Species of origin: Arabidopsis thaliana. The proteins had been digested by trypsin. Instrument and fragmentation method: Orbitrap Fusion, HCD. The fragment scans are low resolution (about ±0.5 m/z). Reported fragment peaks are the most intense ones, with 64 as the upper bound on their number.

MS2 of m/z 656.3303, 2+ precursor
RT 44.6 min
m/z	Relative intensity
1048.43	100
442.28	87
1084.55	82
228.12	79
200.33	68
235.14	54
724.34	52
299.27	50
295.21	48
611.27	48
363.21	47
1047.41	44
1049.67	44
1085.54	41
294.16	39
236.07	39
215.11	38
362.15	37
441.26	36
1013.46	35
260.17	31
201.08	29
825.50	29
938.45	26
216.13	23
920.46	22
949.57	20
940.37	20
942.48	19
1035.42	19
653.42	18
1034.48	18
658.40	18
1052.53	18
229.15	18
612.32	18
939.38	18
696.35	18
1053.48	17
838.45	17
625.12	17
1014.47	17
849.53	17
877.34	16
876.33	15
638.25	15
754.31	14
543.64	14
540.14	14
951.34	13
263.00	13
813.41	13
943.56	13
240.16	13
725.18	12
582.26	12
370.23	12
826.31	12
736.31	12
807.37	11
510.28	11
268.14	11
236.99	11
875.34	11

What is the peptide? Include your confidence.
NIAAESDHITLQ
Probability: 0.99

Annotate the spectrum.
mz,ion
228.12,b(2)
260.17,y(2)
299.27,b(3)
370.23,b(4)
611.27,y(5)
612.32,y(5) iso1
813.41,y(7)
838.45,b(8)
942.48,y(8)
943.56,y(8) iso1
951.34,b(9)
1013.46,y(9)
1014.47,y(9) iso1
1034.48,b(10)-18
1035.42,b(10)-17
1052.53,b(10)
1084.55,y(10)
1085.54,y(10) iso1

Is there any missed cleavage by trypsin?
Missed cleavages: none.

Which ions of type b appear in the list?
b2, b3, b4, b8, b9 and b10.